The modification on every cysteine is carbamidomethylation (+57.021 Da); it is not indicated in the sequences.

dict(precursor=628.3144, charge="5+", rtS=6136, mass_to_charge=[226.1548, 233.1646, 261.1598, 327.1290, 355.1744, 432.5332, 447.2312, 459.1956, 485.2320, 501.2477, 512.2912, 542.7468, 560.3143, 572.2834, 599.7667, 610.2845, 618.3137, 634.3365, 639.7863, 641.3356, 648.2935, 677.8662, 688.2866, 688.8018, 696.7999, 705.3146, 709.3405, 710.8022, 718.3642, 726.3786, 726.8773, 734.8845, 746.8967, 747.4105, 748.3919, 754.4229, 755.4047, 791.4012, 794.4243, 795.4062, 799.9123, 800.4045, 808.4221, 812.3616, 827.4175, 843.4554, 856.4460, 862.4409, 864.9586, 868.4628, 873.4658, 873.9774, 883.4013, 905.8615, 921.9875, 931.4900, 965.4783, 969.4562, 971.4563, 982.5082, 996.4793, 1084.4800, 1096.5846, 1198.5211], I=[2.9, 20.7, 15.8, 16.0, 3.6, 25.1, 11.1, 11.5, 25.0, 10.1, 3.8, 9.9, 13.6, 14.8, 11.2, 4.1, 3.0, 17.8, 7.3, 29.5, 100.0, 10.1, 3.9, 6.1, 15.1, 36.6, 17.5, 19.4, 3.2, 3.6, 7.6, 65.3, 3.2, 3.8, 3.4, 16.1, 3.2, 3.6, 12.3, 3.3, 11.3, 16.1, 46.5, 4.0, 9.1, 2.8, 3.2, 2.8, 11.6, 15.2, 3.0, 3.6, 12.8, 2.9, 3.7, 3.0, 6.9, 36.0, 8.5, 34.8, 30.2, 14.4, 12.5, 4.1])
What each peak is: y3 501.25; y4 572.28; y5 709.34; y5^2 355.17; y7 969.46; y7^2 485.23; y8 1084.48; y8^2 542.75; y9 1198.52; y9^2 599.77; y10^2 648.29; y10^3 432.53; y11^2 705.31; b4 512.29; b5 641.34; b6 754.42; b7 868.46; b8 982.51; b11^2 677.87; b12^2 734.88; b13^2 808.42; b14^2 864.96; b15^2 921.99; y10-NH3^2 639.79; y11-NH3^2 696.80; y14-H2O^2 883.40; b8-NH3 965.48; b12-NH3^2 726.38; b13-NH3^2 799.91; b14-NH3^2 856.45; PK internal 226.15; FL-CO internal 233.16; FL internal 261.16; PND internal 327.13; PKFNF internal 634.34
Candidates:
1. IRQNEINNPKFNFLNPNDPYHAYYR [99%]
Mods: none | Chemical formula: C143H205N41O40 | Share of listed intensity explained: 76% | Protein: Splicing factor 3A subunit 1 (SF3A1, Q15459) | Position in protein: 71-95 | Protein's organism: Homo sapiens | Residues the ladder does not order: I1-N4, P9-F11, P19-Y20, Y23-R25

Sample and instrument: The sample material stems from Homo sapiens. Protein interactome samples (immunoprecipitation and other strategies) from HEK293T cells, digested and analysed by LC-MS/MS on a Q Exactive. Protease: trypsin. Dissociation method: HCD.